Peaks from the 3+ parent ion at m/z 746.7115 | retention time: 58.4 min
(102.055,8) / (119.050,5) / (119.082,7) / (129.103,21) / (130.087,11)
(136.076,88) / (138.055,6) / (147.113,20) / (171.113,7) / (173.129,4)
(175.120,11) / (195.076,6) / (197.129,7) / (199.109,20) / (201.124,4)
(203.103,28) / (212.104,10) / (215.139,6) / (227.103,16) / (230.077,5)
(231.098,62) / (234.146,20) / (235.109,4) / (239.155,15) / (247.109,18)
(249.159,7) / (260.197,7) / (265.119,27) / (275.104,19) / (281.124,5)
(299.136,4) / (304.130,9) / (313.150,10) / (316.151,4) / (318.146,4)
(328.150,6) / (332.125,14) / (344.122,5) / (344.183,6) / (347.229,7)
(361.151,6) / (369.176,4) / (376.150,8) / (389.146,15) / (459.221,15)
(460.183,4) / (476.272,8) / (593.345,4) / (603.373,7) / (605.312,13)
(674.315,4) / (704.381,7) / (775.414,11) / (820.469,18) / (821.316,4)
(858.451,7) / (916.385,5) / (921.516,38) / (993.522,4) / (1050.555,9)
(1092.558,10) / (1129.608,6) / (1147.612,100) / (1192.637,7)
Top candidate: TQTVDFVSSDPNSGTVTLEIK
Certainty: possible
Other contenders: -
Measured neutral mass: 2237.113 Da
Fragment ions:
(102.055,8) <imm E> / (119.050,5) <n/a> / (119.082,7) <n/a> / (129.103,21) <y1-H2O> / (130.087,11) <y1-NH3>
(136.076,88) <n/a> / (138.055,6) <n/a> / (147.113,20) <y1> / (171.113,7) <n/a> / (173.129,4) <n/a>
(175.120,11) <n/a> / (195.076,6) <n/a> / (197.129,7) <n/a> / (199.109,20) <n/a> / (201.124,4) <n/a>
(203.103,28) <n/a> / (212.104,10) <b2-H2O> / (215.139,6) <n/a> / (227.103,16) <n/a> / (230.077,5) <n/a>
(231.098,62) <n/a> / (234.146,20) <n/a> / (235.109,4) <n/a> / (239.155,15) <n/a> / (247.109,18) <n/a>
(249.159,7) <n/a> / (260.197,7) <y2> / (265.119,27) <n/a> / (275.104,19) <n/a> / (281.124,5) <n/a>
(299.136,4) <n/a> / (304.130,9) <n/a> / (313.150,10) <b3-H2O> / (316.151,4) <n/a> / (318.146,4) <n/a>
(328.150,6) <n/a> / (332.125,14) <n/a> / (344.122,5) <n/a> / (344.183,6) <n/a> / (347.229,7) <n/a>
(361.151,6) <n/a> / (369.176,4) <n/a> / (376.150,8) <n/a> / (389.146,15) <n/a> / (459.221,15) <n/a>
(460.183,4) <n/a> / (476.272,8) <n/a> / (593.345,4) <n/a> / (603.373,7) <y5> / (605.312,13) <n/a>
(674.315,4) <b6-H2O> / (704.381,7) <n/a> / (775.414,11) <n/a> / (820.469,18) <n/a> / (821.316,4) <n/a>
(858.451,7) <n/a> / (916.385,5) <n/a> / (921.516,38) <n/a> / (993.522,4) <n/a> / (1050.555,9) <n/a>
(1092.558,10) <n/a> / (1129.608,6) <n/a> / (1147.612,100) <n/a> / (1192.637,7) <n/a>
Probably mixed in: TEIPETGGLTGFIR (2+, m/z 745.90): y1 175.120, b2 231.098, b3 344.183, y8 820.469, y9 921.516, y10 1050.555, y11 1147.612

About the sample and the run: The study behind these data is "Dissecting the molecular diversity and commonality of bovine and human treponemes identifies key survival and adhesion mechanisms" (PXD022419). Experimental condition: material: cell pellet. The enzyme used for digestion was trypsin. The instrument was Q Exactive.